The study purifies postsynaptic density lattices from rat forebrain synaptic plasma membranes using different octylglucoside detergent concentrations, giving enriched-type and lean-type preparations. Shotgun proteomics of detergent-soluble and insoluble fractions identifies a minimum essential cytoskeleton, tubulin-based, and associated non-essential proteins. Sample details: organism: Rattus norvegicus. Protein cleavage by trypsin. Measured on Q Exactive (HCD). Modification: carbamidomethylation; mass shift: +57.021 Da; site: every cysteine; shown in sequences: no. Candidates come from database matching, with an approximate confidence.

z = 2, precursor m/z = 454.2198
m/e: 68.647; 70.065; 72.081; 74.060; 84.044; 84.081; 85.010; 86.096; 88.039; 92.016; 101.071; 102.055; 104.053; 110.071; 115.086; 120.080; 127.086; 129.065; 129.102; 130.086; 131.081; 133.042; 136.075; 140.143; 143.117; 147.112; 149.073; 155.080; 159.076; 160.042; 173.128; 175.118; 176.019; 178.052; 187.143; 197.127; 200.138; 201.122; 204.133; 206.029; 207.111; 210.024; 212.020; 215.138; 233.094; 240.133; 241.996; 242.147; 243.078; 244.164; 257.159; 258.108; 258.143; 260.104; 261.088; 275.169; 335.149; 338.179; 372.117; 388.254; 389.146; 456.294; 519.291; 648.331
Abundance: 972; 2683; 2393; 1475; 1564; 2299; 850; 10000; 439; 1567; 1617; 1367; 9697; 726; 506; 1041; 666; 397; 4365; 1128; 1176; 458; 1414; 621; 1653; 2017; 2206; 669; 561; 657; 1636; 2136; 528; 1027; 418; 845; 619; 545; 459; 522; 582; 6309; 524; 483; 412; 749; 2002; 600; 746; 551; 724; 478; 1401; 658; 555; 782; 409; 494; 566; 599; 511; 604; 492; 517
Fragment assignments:
147.112	y(1) +K
275.169	y(2) +Q
388.254	y(3) +L
519.291	y(4) +M
648.331	y(5) +E
260.104	b(2) +MQ
389.146	b(3) +E
129.102	y(1)-H2O
130.086	y(1)-NH3
257.159	y(2)-H2O
258.143	y(2)-NH3
243.078	b(2)-NH3
372.117	b(3)-NH3
84.044	E-H2O immonium
84.081	K-NH3 immonium
86.096	L/I immonium
101.071	Q immonium
102.055	E immonium
104.053	M immonium
Interpretation: MQEMLQK, 98%
Formula: C37H66N10O12S2
Precursor error: -5.8 ppm
Intensity explained: 47%
Bond coverage: 5 of 6
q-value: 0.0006
Neutral mass: 906.425 Da
Order taken from the database: M1-Q2